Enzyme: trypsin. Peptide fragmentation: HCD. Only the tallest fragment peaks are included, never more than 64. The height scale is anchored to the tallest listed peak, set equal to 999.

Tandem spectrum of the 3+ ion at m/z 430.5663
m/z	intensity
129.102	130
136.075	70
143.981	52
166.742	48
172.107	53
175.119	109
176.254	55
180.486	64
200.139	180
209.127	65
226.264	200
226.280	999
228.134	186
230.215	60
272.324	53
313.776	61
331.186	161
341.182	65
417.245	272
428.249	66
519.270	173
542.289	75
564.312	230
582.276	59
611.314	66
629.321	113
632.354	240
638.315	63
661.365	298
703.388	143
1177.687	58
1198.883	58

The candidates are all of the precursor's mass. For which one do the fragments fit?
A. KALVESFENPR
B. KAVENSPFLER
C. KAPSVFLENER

Candidate B: KAVENSPFLER.

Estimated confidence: 99%
Peaks accounted for: 175.119 [y1], 200.139 [b2], 209.127 [y3^2], 331.186 [y5^2], 417.245 [y3], 428.249 [b4], 542.289 [b5], 564.312 [y4], 611.314 [b6-18], 629.321 [b6], 661.365 [y5]